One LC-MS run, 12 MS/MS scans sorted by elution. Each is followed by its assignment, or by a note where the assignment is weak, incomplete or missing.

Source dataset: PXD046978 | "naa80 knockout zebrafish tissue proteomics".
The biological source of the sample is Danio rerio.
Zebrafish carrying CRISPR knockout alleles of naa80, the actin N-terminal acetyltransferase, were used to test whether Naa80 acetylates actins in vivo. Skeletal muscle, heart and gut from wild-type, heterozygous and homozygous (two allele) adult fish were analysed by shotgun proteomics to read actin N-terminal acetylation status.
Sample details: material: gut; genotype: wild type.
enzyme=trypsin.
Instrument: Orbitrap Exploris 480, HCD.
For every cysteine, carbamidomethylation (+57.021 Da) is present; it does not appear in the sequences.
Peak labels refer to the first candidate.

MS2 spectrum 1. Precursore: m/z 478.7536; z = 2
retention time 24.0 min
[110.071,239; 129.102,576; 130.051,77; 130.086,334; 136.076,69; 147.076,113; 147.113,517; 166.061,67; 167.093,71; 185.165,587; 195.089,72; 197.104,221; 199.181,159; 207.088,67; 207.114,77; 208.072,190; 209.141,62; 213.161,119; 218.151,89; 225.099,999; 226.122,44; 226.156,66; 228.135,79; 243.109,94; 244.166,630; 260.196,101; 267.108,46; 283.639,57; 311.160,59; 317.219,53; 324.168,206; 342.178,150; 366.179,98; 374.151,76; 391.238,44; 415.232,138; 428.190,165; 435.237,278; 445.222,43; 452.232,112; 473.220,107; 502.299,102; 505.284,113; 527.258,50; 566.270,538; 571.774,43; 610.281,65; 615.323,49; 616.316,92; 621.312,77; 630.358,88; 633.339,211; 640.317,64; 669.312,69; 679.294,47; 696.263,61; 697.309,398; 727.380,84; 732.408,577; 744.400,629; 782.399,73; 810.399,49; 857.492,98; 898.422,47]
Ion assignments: 147.113 y1 +K, 260.196 y2 +I, 391.238 y3 +M, 505.284 y4 +N, 633.339 y5 +Q, 732.408 y6 +V, 435.237 y7++ +H, 225.099 b2 +SH, 324.168 b3 +V, 566.270 b5 +QN, 283.639 b5++, 697.309 b6 +M, 810.399 b7 +I, 129.102 y1-H2O, 130.086 y1-NH3, 616.316 y5-NH3, 207.088 b2-H2O, 679.294 b6-H2O, 197.104 a2, 669.312 a6, 782.399 a7, 228.135 int. VQ, 243.109 int. QN, 342.178 int. VQN, 374.151 int. QNM, 473.220 int. VQNM, 110.071 H immonium
Top candidate: SHVQNMIK
Reliability: very strong
Modified residues: none
Bond coverage: 7 of 7
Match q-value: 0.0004

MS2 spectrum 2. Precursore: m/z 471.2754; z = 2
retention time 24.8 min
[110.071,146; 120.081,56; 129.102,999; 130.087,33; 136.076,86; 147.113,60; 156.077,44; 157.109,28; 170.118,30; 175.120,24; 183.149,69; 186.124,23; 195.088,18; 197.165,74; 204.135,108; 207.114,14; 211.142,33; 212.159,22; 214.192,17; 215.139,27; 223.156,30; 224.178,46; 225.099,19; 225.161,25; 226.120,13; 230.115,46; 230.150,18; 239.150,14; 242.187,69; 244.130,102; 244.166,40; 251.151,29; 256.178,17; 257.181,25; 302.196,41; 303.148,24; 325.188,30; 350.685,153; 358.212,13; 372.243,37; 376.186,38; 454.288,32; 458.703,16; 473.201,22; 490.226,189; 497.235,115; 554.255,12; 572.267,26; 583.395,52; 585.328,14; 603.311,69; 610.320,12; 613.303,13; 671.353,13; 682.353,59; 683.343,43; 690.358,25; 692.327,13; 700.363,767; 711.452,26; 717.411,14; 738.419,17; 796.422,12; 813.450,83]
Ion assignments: 147.113 y1 +K, 204.135 y2 +G, 376.186 y4 +GN[+0.9840], 490.226 y5 +N, 603.311 y6 +I, 700.363 y7 +P, 350.685 y7++, 813.450 y8 +L, 242.187 b2 +KL, 738.419 b7, 129.102 y1-H2O, 130.087 y1-NH3, 186.124 y2-H2O, 473.201 y5-NH3, 683.343 y7-NH3, 796.422 y8-NH3, 224.178 b2-H2O, 225.161 b2-NH3, 214.192 a2, 325.188 int. PIN, 497.235 int. PINGN[+0.9840], 554.255 int. PINGN[+0.9840]G
Top candidate: KLPINGN[+0.9840]GK
Reliability: strong
Modified residues: deamidation on N7
Bond coverage: 7 of 8
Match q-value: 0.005

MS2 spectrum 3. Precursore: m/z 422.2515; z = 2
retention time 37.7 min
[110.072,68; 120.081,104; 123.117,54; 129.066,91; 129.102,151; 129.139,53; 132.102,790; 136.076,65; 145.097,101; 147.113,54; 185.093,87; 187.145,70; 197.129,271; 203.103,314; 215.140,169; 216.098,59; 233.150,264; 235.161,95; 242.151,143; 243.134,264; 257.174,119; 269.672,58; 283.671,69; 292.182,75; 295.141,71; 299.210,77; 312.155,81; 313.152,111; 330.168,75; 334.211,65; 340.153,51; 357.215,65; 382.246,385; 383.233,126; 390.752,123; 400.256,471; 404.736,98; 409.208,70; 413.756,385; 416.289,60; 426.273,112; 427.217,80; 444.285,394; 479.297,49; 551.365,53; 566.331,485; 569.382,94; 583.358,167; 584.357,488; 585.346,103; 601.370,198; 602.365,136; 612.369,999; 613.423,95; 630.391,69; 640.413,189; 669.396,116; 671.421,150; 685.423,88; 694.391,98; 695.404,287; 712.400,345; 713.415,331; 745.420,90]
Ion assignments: 132.102 y1 +I, 299.210 b3 +KGL, 400.256 b4 +T, 712.400 b7 +PSQ, 242.151 y2-H2O, 243.134 y2-NH3, 330.168 y3-NH3, 427.217 y4-NH3, 382.246 b4-H2O, 383.233 b4-NH3, 479.297 b5-H2O, 566.331 b6-H2O, 283.671 b6-H2O++, 694.391 b7-H2O, 295.141 int. PSQ-H2O, 313.152 int. PSQ
Top candidate: KGLTPSQI
Reliability: weak

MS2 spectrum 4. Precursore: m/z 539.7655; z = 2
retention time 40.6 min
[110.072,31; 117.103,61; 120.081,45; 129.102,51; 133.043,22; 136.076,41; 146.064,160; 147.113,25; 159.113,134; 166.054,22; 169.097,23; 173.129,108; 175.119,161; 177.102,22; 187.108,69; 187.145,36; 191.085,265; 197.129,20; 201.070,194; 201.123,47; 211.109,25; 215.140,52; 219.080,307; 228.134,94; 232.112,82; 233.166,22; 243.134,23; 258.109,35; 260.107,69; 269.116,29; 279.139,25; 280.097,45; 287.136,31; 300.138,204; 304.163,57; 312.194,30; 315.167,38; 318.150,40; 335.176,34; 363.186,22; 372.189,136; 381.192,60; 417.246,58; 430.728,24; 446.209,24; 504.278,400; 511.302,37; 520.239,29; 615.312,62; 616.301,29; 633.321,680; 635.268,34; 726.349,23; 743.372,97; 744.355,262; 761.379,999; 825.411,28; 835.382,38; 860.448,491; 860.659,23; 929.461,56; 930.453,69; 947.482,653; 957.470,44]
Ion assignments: 175.119 y1 +R, 304.163 y2 +E, 417.246 y3 +L, 504.278 y4 +S, 633.321 y5 +E, 761.379 y6 +Q, 381.192 y6++, 860.448 y7 +V, 430.728 y7++, 947.482 y8 +S, 219.080 b2 +MS, 318.150 b3 +V, 446.209 b4 +Q, 287.136 y2-NH3, 615.312 y5-H2O, 743.372 y6-H2O, 744.355 y6-NH3, 372.189 y6-H2O++, 930.453 y8-NH3, 201.070 b2-H2O, 300.138 b3-H2O, 191.085 a2, 159.113 int. SV-CO, 169.097 int. SV-H2O, 173.129 int. SL-CO, 187.108 int. SV, 201.123 int. SL, 215.140 int. LE-CO, 228.134 int. VQ, 243.134 int. LE, 258.109 int. QE, 315.167 int. SVQ
Top candidate: MSVQESLER
Reliability: very strong
Modified residues: none
Bond coverage: 8 of 8
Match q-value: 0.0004

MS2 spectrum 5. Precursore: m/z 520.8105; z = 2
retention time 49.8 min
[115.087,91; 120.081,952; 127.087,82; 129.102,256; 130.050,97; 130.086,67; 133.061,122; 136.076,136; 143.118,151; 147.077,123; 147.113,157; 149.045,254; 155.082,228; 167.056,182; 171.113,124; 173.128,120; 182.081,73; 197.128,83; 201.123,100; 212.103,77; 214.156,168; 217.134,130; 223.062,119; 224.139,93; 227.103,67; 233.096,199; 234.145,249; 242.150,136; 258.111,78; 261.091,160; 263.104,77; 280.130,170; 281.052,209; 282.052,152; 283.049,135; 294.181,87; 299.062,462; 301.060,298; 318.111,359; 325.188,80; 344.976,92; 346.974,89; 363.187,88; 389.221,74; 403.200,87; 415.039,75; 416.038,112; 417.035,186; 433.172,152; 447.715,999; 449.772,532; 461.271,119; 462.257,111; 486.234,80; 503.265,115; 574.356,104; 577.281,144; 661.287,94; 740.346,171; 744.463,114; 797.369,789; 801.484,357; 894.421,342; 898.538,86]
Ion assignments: 147.113 y1 +K, 461.271 y5, 574.356 y6 +I, 744.463 y8 +GL, 801.484 y9 +G, 898.538 y10 +P, 449.772 y10++, 129.102 y1-H2O, 130.086 y1-NH3, 115.087 a2
Top candidate: AAPGGLIGVGTK
Reliability: strong
Modified residues: none
Bond coverage: 6 of 11
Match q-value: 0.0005
Protein's organism: Danio rerio

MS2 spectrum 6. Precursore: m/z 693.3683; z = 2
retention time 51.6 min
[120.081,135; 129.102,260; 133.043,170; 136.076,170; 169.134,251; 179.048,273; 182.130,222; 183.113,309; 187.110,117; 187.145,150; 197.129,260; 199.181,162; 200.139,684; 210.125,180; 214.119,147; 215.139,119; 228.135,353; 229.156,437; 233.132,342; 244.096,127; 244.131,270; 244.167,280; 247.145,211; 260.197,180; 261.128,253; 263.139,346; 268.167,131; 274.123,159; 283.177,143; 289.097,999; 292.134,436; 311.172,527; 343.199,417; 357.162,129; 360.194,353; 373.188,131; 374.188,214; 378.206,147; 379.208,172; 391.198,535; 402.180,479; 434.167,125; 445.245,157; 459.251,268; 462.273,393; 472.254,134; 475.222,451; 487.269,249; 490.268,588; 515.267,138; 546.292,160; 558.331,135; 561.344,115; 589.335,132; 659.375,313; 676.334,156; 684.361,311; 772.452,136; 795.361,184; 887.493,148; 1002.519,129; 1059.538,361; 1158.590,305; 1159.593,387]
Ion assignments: 244.167 y2 +PK, 459.251 y4 +TN, 558.331 y5 +V, 659.375 y6 +T, 772.452 y7 +L, 887.493 y8 +D, 1002.519 y9 +D, 1059.538 y10 +G, 1158.590 y11 +V, 228.135 b2 +QV, 129.102 y1-H2O, 210.125 b2-H2O, 200.139 a2, 684.361 p-H2O++, 1159.593 y11 isotope
Top candidate: QVVGDDLTVTNPK
Reliability: very strong
Modified residues: none
Bond coverage: 9 of 12
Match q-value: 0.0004

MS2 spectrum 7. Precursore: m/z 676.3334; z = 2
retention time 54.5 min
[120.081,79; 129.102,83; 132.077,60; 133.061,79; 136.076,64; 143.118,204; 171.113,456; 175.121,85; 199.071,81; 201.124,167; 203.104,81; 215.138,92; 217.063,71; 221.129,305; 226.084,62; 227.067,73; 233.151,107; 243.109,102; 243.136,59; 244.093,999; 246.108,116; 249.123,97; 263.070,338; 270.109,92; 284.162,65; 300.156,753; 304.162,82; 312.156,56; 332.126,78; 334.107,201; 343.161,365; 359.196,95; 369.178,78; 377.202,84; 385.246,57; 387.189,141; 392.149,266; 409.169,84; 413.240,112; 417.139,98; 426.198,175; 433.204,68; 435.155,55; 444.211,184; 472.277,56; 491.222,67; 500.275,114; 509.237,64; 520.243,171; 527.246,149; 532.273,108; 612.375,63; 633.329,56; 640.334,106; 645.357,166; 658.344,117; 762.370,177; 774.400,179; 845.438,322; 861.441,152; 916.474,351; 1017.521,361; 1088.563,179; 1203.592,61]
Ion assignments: 392.149 y3 +PEM[+15.9949], 520.243 y4 +K, 633.329 y5 +I, 762.370 y6 +E, 861.441 y7 +V, 249.123 b2 +TF, 491.222 b4 +NQ, 221.129 a2, 120.081 F immonium
Top candidate: TFNQVEIKPEM[+15.9949]
Reliability: moderate
Other possibilities: TFNQVEIKP[+15.9949]EM [very weak]
Protein's organism: Danio rerio

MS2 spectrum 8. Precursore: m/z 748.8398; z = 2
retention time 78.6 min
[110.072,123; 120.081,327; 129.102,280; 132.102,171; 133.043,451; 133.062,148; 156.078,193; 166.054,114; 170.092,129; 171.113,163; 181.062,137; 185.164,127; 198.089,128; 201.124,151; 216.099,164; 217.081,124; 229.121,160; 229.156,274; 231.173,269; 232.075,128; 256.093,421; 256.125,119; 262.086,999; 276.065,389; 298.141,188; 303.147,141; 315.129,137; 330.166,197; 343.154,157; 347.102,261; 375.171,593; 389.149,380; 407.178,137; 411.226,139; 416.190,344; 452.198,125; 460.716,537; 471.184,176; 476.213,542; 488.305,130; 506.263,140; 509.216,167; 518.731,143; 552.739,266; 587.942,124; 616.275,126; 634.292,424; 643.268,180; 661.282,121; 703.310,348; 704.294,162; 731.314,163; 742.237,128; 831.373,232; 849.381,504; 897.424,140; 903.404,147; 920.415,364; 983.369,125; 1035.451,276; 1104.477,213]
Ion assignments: 132.102 y1 +L, 231.173 y2 +V, 262.086 b2 +NM[+15.9949], 375.171 b3 +I, 476.213 b4 +T, 634.292 b6 +GT, 849.381 b8 +SQ, 920.415 b9 +A, 1035.451 b10 +D, 198.089 b2-CH4SO, 616.275 b6-H2O, 703.310 b7-H2O, 704.294 b7-NH3, 831.373 b8-H2O, 903.404 b9-NH3, 315.129 int. QAD, 347.102 int. ADC, 133.043 C(cam) immonium
Top candidate: NM[+15.9949]ITGTSQADCAVL
Reliability: very strong
Modified residues: oxidation on M2
Bond coverage: 9 of 13
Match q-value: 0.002

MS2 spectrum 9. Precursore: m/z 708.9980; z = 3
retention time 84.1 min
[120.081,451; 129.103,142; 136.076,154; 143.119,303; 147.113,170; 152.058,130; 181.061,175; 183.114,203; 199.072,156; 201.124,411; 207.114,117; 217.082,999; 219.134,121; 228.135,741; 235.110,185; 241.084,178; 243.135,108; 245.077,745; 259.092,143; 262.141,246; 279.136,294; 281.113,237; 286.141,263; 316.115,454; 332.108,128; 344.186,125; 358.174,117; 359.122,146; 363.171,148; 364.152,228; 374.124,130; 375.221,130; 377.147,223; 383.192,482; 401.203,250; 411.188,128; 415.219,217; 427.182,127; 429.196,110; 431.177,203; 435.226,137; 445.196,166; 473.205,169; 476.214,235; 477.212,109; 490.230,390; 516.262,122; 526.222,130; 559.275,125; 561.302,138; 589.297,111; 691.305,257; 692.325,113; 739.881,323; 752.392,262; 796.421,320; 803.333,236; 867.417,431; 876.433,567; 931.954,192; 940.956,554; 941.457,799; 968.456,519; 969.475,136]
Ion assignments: 147.113 y1 +K, 262.141 y2 +D, 375.221 y3 +L, 752.392 y6 +ETF, 867.417 y7 +D, 968.456 y8 +T, 739.881 y13++, 796.421 y14++ +L, 876.433 y15++ +C, 940.956 y16++ +E, 245.077 b2 +DE, 374.124 b3 +E, 803.333 b6 +CLR, 129.103 y1-H2O, 476.214 y8-NH3++, 931.954 y16-H2O++, 217.082 a2, 445.196 int. VTDE, 120.081 F immonium, 941.457 y16++ isotope
Top candidate: DEECLRPGTVTDETFLDK
Reliability: very strong
Modified residues: only the fixed ones
Bond coverage: 11 of 17
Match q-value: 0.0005
Protein's organism: Danio rerio

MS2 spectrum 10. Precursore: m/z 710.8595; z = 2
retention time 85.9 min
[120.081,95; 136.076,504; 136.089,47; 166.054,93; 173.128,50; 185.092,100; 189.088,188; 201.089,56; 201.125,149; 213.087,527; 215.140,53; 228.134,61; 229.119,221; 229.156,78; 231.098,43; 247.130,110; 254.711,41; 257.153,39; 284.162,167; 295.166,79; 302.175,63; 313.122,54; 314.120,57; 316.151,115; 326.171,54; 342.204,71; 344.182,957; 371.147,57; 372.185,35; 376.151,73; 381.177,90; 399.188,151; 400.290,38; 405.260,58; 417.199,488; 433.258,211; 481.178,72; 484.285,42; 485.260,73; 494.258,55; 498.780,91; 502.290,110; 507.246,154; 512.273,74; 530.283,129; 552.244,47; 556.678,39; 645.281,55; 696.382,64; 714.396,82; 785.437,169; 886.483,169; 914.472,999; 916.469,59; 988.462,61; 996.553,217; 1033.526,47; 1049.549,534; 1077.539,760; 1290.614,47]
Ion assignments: 247.130 y2 +DL, 344.182 y3 +P, 507.246 y4 +Y, 988.462 y9, 433.258 b3 +RIY, 714.396 b6 +PPS, 785.437 b7 +A, 914.472 b8 +E, 1077.539 b9 +Y, 229.119 y2-H2O, 326.171 y3-H2O, 696.382 b6-H2O, 405.260 a3, 886.483 a8, 1049.549 a9, 185.092 int. PS, 201.089 int. AE, 213.087 int. PD, 376.151 int. YPD, 136.076 Y immonium
Top candidate: RIYPPSAEYPDL
Reliability: very strong
Modified residues: none
Bond coverage: 6 of 11
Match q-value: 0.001
Protein's organism: Danio rerio

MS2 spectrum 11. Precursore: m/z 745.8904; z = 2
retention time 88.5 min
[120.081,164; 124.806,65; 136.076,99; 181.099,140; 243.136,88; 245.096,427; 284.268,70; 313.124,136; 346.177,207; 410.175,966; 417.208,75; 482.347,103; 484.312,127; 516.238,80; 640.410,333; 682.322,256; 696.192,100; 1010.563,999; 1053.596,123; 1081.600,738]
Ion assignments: 313.124 y2 +M[+15.9949]F, 410.175 y3 +P, 482.347 b4, 640.410 b6 +SA, 1010.563 b10, 1081.600 b11 +A, 346.177 y3-CH4SO, 245.096 int. PM[+15.9949], 120.081 F immonium
Top candidate: RVIISAPSADAPM[+15.9949]F
Reliability: strong
Modified residues: oxidation on M13
Bond coverage: 5 of 13
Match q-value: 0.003
Protein's organism: Danio rerio

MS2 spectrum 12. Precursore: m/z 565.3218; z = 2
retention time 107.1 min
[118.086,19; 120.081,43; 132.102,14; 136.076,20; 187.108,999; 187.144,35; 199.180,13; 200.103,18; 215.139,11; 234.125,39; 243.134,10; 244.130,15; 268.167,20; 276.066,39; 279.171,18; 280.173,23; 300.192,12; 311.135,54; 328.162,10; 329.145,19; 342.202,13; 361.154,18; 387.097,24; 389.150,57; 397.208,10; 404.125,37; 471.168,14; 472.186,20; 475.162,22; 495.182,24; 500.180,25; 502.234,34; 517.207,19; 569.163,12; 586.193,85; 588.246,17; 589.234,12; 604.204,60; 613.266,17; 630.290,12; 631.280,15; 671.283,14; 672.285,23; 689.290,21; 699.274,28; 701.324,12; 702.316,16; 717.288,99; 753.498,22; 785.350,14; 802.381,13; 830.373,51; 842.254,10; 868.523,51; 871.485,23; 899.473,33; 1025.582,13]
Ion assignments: 118.086 y1 +V, 753.498 y7, 868.523 y8 +D, 899.473 b8, 234.125 a2, 120.081 F immonium
Top candidate: NFDLRPGVIV
Reliability: weak